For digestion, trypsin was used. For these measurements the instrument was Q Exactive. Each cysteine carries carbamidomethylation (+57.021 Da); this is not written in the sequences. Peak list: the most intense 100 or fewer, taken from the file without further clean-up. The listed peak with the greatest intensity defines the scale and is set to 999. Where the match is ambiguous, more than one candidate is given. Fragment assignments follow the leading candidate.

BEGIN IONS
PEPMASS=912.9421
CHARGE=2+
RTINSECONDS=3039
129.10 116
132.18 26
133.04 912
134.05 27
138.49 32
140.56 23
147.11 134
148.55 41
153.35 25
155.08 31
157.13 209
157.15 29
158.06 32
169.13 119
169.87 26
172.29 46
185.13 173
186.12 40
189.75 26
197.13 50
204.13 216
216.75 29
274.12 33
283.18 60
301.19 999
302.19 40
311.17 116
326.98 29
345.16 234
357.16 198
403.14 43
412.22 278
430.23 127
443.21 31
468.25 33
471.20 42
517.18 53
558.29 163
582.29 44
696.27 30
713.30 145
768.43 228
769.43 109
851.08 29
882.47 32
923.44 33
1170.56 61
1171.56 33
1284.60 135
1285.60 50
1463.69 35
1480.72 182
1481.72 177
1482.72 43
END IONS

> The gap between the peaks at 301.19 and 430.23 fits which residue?
The residue matching the gap of 129.04 is glutamate (E), residue mass 129.04.

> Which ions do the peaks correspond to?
{"301.19": "y3", "133.04": "imm(C(cam))", "412.22": "y4-H2O", "345.16": "b3", "768.43": "y7", "204.13": "y2", "157.13": "a2", "357.16": "int CPV", "1480.72": "y13", "1481.72": "y13 isotope", "185.13": "b2", "558.29": "y5", "713.30": "int PVNCQN", "1284.60": "y11", "147.11": "y1", "430.23": "y4", "169.13": "int PV-CO", "311.17": "int PVN", "129.10": "y1-H2O", "769.43": "y7 isotope", "1170.56": "y10", "283.18": "y3-H2O", "517.18": "int NCQN", "1285.60": "y11 isotope", "197.13": "int PV", "1482.72": "y13 2nd isotope", "403.14": "int NCQ", "471.20": "int CPVN", "302.19": "y3 isotope", "186.12": "y2-H2O", "1463.69": "y13-NH3", "1171.56": "y10 isotope", "274.12": "int IC", "468.25": "int PIQE", "882.47": "y8", "155.08": "int PG", "134.05": "imm(C(cam)) isotope"}

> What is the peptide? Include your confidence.
AICPVNCQNPIQEPGK
Chance of being right: 99%

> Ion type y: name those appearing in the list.
y1, y2, y3, y4, y5, y7, y8, y10, y11 and y13.